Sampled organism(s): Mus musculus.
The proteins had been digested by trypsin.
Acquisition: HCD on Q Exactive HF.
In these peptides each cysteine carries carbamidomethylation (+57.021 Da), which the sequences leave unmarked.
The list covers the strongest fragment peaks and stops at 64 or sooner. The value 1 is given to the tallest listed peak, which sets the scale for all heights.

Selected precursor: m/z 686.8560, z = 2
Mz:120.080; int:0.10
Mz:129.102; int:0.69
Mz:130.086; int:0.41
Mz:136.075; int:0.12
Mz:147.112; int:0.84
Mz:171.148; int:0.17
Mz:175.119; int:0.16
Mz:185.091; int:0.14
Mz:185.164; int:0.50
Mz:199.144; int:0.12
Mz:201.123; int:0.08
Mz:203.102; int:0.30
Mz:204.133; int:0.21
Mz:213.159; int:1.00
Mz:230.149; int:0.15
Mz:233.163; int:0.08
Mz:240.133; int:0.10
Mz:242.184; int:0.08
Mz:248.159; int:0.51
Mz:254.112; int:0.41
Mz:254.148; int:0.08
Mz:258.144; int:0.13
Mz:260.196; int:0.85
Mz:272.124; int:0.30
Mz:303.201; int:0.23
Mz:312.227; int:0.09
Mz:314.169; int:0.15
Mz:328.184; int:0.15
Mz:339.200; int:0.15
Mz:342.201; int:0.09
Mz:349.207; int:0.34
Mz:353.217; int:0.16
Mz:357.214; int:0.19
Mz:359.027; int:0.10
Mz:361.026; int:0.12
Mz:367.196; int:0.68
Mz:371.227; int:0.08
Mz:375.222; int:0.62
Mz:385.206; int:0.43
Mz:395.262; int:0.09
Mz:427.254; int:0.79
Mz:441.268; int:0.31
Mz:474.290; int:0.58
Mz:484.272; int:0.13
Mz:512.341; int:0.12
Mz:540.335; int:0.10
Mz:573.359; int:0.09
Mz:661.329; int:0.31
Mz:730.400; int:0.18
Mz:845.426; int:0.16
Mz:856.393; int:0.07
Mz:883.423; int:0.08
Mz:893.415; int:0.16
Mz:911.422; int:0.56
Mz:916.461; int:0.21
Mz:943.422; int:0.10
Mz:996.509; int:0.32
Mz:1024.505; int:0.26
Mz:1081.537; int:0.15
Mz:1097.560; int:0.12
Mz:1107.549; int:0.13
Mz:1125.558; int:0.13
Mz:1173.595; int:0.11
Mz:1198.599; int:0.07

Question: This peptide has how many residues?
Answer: 11 residues in total.

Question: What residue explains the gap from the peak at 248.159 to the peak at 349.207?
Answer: They sit 101.048 apart, and that matches threonine (T) (residue mass 101.048).

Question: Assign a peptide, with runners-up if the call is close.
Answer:
1) IFREDYSITTK (99%)

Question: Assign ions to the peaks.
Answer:
147.112  y1
129.102  y1-H2O
911.422  b7
248.159  y2
130.086  y1-NH3
349.207  y3
996.509  a8
661.329  b5
1024.505  b8
893.415  b7-H2O
230.149  y2-H2O
1125.558  b9
1107.549  b9-H2O
1097.560  a9
136.075  immonium Y
120.080  immonium F
883.423  a7
233.163  a2

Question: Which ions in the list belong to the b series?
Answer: b5, b7, b8 and b9.

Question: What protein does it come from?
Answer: Probable ATP-dependent RNA helicase DDX23 (Ddx23, D3Z0M9), residues 371 to 381.